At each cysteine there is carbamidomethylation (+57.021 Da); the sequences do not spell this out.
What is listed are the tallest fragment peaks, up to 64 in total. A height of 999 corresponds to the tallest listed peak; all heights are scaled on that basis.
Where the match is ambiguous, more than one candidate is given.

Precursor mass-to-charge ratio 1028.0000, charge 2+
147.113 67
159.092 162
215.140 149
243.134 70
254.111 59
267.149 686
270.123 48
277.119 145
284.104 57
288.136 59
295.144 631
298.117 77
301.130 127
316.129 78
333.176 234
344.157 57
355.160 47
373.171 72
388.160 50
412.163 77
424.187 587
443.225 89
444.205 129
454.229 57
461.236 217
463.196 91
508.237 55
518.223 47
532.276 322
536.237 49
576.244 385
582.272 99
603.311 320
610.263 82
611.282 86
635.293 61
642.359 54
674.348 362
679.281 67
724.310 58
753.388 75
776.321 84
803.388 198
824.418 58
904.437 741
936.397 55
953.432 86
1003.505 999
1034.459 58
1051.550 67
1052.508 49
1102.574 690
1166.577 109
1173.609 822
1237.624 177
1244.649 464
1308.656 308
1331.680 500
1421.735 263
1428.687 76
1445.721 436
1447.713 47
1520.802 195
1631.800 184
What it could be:
1. FFEWNSAAVVTEAAAQGEK (90%)
Molecular formula: C93H135N23O30; Monoisotopic mass: 2053.9745 Da; Mass error: +5.3 ppm; Matched intensity: 77%; Cleavages seen: 16 of 18; Organism: Verticillium dahliae
Fragment ions:
147.113	y1
333.176	y3
461.236	y4
532.276	y5
603.311	y6
674.348	y7
803.388	y8
904.437	y9
1003.505	y10
1102.574	y11
1173.609	y12
1244.649	y13
1331.680	y14
1445.721	y15
1631.800	y16
295.144	b2
424.187	b3
610.263	b4
724.310	b5
443.225	y4-H2O
444.205	y4-NH3
1428.687	y15-NH3
936.397	b8-NH3
267.149	a2
582.272	a4
277.119	FE internal
288.136	EW-CO internal
298.117	EW-H2O internal
301.130	WN internal
316.129	EW internal
344.157	NSAA internal
373.171	TEAA internal
388.160	WNS internal
463.196	FEW internal
159.092	immonium W

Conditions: The sample analysed here came from Verticillium dahliae JR2. Conditions of this sample: strain: JR2; material: mycelium; medium: simulated xylem medium; time: 2 days; extract: GFP pull-down eluate. Proteolysis: trypsin. Spectra were acquired on Q Exactive HF. Multiply charged fragments may be listed at their singly charged m/z, since the data were charge-deconvoluted.